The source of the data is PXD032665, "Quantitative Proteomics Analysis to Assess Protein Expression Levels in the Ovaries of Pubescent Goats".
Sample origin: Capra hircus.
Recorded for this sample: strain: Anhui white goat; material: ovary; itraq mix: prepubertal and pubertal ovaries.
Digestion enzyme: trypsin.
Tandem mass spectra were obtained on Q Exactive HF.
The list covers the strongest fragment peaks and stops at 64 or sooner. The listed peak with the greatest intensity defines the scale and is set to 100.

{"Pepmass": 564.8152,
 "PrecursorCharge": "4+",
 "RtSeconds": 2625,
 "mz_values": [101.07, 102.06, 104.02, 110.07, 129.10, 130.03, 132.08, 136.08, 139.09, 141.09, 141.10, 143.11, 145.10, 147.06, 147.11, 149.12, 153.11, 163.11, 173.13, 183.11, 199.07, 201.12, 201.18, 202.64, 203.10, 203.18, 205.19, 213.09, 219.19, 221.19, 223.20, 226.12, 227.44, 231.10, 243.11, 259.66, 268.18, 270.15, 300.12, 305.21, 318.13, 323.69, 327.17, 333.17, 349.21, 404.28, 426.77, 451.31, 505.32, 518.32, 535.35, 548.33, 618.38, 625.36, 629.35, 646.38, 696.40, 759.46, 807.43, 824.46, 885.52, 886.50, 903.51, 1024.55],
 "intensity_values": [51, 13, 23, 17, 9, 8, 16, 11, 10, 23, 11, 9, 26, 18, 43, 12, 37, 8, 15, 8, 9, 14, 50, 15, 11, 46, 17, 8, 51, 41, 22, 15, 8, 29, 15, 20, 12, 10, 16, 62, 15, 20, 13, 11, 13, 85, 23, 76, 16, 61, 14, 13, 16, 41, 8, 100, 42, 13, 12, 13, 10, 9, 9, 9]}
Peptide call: (+304.21)-VNQIGSVTESLQAC(+71.04)K(+304.21), likely or (+304.21)-VNQIGSVTESIQAC(+71.04)K(+304.21), long shot
Observed mass: 2255.232 Da
Labelled peaks (first sequence):
mz,ion
646.38,b(3)+
404.28,b(1)+
451.31,y(1)+
305.21,intact tag
518.32,b(2)+
101.07,imm Q
696.40,y(3)+
625.36,y(2)+
618.38,a(3)+
318.13,int. TES
824.46,y(4)+
102.06,imm E
759.46,b(4)+
807.43,y(4)-NH3+
885.52,b(6)-H2O+
886.50,b(6)-NH3+
903.51,b(6)+
1024.55,y(6)+
629.35,b(3)-NH3+